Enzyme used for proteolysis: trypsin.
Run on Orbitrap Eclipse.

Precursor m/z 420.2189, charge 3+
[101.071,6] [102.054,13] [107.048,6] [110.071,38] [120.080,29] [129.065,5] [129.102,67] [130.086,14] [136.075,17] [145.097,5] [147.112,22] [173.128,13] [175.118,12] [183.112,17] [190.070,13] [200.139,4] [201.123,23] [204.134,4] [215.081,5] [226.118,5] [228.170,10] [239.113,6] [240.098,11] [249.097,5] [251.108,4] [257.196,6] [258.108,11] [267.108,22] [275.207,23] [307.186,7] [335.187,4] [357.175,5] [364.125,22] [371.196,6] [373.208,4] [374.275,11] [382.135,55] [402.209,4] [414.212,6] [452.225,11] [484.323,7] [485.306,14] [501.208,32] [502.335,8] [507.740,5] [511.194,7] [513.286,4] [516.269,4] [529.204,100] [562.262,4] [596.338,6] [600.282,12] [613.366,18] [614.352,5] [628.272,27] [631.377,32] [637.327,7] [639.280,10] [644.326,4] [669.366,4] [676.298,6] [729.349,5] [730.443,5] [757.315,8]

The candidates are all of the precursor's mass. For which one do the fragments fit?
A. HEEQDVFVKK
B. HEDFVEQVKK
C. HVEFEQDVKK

B = HEDFVEQVKK. Looking at matched b and y ions, we get 4 for A, 11 for B and 3 for C.

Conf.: 99%
Labelled peaks:
y1 147.11
y2 275.21
y3 374.28
y4 502.34
y5 631.38
y6 730.44
b2 267.11
b3 382.14
b4 529.20
b5 628.27
b6 757.32
y1-H2O 129.10
y1-NH3 130.09
y2-H2O 257.20
y4-H2O 484.32
y4-NH3 485.31
y5-H2O 613.37
y5-NH3 614.35
y5-H2O++ 307.19
b2-H2O 249.10
b3-H2O 364.13
b4-H2O 511.19
a2 239.11
a4 501.21
parent-H2O+++ 414.21
int(VK) 228.17
int(EQ-H2O) 240.10
int(EQ) 258.11
int(VEQ) 357.18
Imm-Q 101.07
Imm-E 102.05
Imm-H 110.07
Imm-F 120.08